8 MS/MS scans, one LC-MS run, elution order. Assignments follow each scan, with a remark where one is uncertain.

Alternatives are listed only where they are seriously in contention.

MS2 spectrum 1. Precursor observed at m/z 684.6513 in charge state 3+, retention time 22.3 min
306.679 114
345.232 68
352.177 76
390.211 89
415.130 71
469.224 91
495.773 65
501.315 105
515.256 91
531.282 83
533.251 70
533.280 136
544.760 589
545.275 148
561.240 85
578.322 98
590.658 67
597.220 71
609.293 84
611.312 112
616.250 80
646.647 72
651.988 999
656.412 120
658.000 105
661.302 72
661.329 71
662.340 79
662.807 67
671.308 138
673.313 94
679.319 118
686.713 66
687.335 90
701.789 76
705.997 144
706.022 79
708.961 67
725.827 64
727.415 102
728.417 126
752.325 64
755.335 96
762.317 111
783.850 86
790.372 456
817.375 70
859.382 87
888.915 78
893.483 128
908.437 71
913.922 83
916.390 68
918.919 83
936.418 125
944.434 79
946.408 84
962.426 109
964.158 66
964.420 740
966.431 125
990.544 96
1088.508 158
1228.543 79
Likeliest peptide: KFQEQEC[+71.0371]PPS[+79.9663]PEPTRK
P(correct): 95%
Protein match: Ras-related protein R-Ras2 (RRAS2, P62070)
Labelled peaks:
306.679,y5-H2O++
495.773,y9-H3PO4++
501.315,y4
515.256,b4-H2O
533.280,b4
544.760,y9++
651.988,precursor-H3PO4+++
661.329,b5
662.807,b11-H3PO4++
727.415,y6
790.372,b6
893.483,y8-H3PO4
946.408,b7-H2O
962.426,y15++
964.420,b7
990.544,y9-H3PO4
1088.508,y9

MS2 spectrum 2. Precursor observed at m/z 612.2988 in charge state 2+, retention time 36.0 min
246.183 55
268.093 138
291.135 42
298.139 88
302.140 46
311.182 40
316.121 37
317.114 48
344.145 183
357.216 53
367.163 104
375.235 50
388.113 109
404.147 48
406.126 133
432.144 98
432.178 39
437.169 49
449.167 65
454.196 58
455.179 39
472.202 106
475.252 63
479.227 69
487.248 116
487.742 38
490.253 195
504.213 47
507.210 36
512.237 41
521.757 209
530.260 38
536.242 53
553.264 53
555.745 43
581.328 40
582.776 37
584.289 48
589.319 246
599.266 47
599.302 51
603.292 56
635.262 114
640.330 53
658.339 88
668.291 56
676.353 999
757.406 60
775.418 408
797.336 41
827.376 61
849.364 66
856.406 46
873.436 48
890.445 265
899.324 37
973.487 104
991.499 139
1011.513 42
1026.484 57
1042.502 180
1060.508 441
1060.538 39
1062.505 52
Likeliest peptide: YS[-18.0106]TDVSVDEVK
P(correct): 70%
Lower-ranked matches: YST[-18.0106]DVSVDEVK (prob. 20%)
The site of the modification is ambiguous.
Labelled peaks, taking the likeliest candidate:
246.183,y2
344.145,internal-VDE
357.216,y3-H2O
449.167,b4
487.248,y9-H2O++
487.742,y9-NH3++
490.253,y4
521.757,y10-H2O++
589.319,y5
603.292,precursor-H2O++
635.262,b6
658.339,y6-H2O
676.353,y6
757.406,y7-H2O
775.418,y7
849.364,b8
873.436,y8-NH3
890.445,y8
973.487,y9-H2O
991.499,y9
1042.502,y10-H2O
1060.508,y10

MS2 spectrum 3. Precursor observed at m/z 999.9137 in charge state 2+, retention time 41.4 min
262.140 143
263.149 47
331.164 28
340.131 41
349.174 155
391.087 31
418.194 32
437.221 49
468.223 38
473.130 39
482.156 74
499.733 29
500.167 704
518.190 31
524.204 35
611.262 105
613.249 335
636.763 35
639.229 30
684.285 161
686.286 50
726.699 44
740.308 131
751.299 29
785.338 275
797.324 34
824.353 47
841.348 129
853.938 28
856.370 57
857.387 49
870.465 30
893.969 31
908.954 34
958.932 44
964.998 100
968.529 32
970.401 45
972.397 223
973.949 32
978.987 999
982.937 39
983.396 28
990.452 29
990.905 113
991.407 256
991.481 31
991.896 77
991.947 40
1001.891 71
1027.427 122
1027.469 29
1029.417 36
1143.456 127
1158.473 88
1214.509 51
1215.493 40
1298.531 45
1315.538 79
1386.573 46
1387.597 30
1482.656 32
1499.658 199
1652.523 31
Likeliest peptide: HLDAC[+71.0371]ETMGNATAIC[+47.9847]SDK
P(correct): 90%
Labelled peaks:
262.140,y2
331.164,y3-H2O
349.174,y3
437.221,b4
482.156,y4-H2O
500.167,y4
611.262,b5
613.249,y5
684.285,y6
686.286,y13-NH3++
740.308,b6
785.338,y7
841.348,b7
856.370,y8
970.401,y9
972.397,b8
990.905,precursor-H2O++
991.407,precursor-NH3++
1027.427,y10
1029.417,b9
1143.456,b10
1158.473,y11
1214.509,b11
1298.531,b12-NH3
1315.538,b12
1386.573,b13
1482.656,b14-NH3
1499.658,b14

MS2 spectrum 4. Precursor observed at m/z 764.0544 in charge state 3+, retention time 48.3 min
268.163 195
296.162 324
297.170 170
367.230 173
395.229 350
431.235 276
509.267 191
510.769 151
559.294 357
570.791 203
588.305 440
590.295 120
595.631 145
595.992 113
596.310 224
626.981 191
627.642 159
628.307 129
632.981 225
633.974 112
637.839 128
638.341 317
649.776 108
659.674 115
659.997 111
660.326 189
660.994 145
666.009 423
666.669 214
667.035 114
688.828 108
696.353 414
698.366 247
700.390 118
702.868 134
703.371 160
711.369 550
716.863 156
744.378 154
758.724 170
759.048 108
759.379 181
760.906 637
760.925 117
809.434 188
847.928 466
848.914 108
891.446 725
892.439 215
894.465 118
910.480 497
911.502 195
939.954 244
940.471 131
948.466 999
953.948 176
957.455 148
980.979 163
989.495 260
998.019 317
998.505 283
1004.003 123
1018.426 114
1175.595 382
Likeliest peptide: [-18.0106]-EAIVNSC[+71.0371]VFVHQTLHQANAR
P(correct): 75%
Labelled peaks:
268.163,a3
296.162,b3
367.230,a4
395.229,b4
431.235,y4
509.267,b5
510.769,y9-H2O++
559.294,y5
588.305,y10++
596.310,b6
637.839,y11++
696.353,y6
702.868,y12-NH3++
703.371,y12-NH3++ 13C
711.369,y12++
760.906,y13++
809.434,y7
847.928,y14++
891.446,y15++
910.480,y8
939.954,y16-NH3++
948.466,y16++
989.495,y17-NH3++
1175.595,y10

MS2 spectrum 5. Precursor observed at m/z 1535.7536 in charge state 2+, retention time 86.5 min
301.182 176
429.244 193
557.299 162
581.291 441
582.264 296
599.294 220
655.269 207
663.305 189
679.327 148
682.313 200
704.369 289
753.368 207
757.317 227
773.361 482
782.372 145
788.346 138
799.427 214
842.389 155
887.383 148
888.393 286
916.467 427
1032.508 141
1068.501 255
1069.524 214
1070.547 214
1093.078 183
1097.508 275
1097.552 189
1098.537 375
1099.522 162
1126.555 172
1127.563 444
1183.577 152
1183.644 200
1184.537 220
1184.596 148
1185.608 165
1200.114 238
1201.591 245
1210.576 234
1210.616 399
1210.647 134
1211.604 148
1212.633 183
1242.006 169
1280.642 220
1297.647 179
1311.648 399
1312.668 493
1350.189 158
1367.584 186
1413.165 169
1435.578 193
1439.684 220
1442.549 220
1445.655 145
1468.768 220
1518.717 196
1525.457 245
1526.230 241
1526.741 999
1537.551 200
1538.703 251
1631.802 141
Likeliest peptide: ELEQVC[+71.0371]NPIISGLYQGAGGPGPGGFGAQGPK selected as M+1
P(correct): 60%
Lower-ranked matches: ELEQVC[+71.0371]NPIISGLYQ[+0.9840]GAGGPGPGGFGAQGPK (prob. 5%)
Labelled peaks, taking the likeliest candidate:
301.182,y3
429.244,y4
557.299,y6
581.291,b5-H2O
582.264,b5-NH3
599.294,b5
704.369,y7
773.361,b6
887.383,b7
888.393,b7 13C
1069.524,y12
1097.508,b9
1126.555,y13
1127.563,y13 13C
1183.577,y14
1210.616,b10
1280.642,b11-NH3
1297.647,b11
1311.648,y16
1439.684,y17
1526.230,precursor-H2O++
1526.741,precursor-NH3++

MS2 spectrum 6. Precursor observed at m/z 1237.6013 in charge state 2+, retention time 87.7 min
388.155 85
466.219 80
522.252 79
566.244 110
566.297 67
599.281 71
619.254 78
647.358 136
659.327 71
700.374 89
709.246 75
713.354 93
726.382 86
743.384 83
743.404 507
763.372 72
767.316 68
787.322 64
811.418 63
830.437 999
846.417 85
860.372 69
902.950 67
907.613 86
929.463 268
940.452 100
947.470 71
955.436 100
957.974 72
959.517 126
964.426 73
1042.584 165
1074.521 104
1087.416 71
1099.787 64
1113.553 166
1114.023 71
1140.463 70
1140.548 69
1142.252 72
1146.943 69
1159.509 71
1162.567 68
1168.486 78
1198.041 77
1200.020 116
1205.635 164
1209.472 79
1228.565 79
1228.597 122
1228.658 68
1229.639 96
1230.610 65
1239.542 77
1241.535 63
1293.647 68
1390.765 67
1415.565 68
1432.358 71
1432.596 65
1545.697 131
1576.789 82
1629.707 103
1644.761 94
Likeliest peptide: TFC[+71.0371]FTNN[+0.9840]GQALYLVSPTEIQR
P(correct): 55%
Labelled peaks:
726.382,y6-NH3
743.404,y6
767.316,b6-H2O
830.437,y7
1042.584,y9
1113.553,y19++
1205.635,y10
1228.597,precursor-H2O++
1415.565,b12-NH3
1432.596,b12
1545.697,b13
1644.761,b14

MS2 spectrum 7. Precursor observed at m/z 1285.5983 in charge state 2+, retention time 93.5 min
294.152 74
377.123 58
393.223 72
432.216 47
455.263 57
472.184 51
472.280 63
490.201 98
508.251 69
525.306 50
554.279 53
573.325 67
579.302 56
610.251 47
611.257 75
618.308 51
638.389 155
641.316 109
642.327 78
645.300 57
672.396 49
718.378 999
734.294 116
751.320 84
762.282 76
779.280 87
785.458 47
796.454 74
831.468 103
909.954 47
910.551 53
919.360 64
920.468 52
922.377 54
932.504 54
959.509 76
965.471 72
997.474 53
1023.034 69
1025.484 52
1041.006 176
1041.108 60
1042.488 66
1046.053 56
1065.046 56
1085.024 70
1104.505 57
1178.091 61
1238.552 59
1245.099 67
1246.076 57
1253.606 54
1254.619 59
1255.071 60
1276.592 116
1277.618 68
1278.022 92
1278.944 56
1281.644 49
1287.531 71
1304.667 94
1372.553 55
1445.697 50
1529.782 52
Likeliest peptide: [+27.9949]-QFDSPMPSPFQGGSFTLPLDVM[+15.9949]K
P(correct): 35%
Labelled peaks:
294.152,y2
393.223,y3
508.251,y4
718.378,y6
734.294,b6
831.468,y7
909.954,y17-H2O++
932.504,y8
1276.592,precursor-H2O++

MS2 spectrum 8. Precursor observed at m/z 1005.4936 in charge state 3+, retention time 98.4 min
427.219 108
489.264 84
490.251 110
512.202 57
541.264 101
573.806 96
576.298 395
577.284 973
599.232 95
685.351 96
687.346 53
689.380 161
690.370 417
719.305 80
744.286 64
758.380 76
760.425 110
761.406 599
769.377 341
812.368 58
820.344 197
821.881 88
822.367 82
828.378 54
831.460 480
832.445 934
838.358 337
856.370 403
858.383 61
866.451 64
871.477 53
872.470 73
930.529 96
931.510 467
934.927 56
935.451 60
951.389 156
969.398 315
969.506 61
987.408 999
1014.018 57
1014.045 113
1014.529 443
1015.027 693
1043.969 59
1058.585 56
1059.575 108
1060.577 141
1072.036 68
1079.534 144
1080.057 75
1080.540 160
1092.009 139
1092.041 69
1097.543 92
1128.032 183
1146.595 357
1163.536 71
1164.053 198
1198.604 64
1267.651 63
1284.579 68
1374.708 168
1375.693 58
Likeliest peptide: SYSSSSGSLMPSLENLDLSQVAAISN[+0.9840]DLK
P(correct): 98%
Protein match: Neurofilament light polypeptide (NEFL, P07196)
Labelled peaks:
427.219,internal-PSLE
490.251,y4
512.202,b5
541.264,internal-PSLEN
573.806,y11++
577.284,y5
599.232,b6
690.370,y6
761.406,y7
828.378,a9
832.445,y8
838.358,b9-H2O
856.370,b9
931.510,y9
969.398,b10-H2O
987.408,b10
1014.529,y19++
1015.027,y19++ 13C
1059.575,y10
1060.577,y10 13C
1080.057,y20++
1146.595,y11
1284.579,b13
1374.708,y13

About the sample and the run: Sample source (organism): Homo sapiens. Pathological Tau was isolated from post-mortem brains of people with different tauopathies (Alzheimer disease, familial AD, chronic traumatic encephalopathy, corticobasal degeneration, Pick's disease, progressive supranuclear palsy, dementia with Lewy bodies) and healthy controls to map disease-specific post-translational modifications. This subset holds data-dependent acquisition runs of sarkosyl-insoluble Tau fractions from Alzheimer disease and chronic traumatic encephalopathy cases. The sample: material: cerebral cortex; clinical group: chronic traumatic encephalopathy; extract: sarkosyl-insoluble fraction. Digestion: trypsin. Spectra from timsTOF Pro.